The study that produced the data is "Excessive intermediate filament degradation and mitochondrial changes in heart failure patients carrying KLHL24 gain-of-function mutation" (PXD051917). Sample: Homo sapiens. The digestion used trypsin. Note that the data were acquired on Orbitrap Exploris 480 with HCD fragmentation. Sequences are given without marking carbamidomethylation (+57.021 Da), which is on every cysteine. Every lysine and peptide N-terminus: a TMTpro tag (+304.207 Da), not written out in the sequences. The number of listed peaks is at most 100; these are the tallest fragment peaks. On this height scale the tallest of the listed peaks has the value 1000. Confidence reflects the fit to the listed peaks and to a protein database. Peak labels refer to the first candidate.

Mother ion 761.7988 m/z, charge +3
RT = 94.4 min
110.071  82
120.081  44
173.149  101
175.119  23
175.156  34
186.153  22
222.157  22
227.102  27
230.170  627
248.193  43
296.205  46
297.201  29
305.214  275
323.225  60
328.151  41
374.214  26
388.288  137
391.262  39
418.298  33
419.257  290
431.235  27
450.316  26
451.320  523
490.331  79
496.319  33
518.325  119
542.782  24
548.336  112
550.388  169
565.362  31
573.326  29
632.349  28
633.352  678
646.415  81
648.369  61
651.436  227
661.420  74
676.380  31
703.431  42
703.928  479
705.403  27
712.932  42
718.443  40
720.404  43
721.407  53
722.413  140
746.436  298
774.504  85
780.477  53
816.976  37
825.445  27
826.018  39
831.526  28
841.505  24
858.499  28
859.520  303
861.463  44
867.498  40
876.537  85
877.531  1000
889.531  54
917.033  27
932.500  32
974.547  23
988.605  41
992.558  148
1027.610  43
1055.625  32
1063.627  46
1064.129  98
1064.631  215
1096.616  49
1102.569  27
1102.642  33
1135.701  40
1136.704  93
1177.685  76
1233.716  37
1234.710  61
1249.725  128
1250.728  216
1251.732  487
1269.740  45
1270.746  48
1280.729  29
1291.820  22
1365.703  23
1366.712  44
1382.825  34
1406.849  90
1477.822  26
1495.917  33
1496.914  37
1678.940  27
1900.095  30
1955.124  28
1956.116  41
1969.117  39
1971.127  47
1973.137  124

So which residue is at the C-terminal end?
Lysine, i.e. K.

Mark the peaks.
227.102,PE internal
305.214,tag ion
328.151,PET internal
391.262,a1
419.257,b1
451.320,y1
490.331,a2
518.325,b2
548.336,KD internal
550.388,y2
633.352,b3
646.415,b6++
651.436,y3
661.420,LKD internal
703.928,b7++
712.932,y7++
718.443,a4
746.436,b4
774.504,DILK internal
780.477,y4
816.976,b9++
826.018,y9++
831.526,a5
841.505,b5-H2O
858.499,b10-H2O++
859.520,b5
867.498,b10++
877.531,y5
917.033,b11++
974.547,y6-H2O
992.558,y6
1291.820,b6
1406.849,b7

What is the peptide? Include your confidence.
NVDILKDPETVK
ID confidence: 0.99
Probably mixed in: LEEAGGATSVQIEMNK, charge 3, m/z 762.41; its peaks: y2 565.362, b3 676.380, y4 825.445, b6 861.463, b7 932.500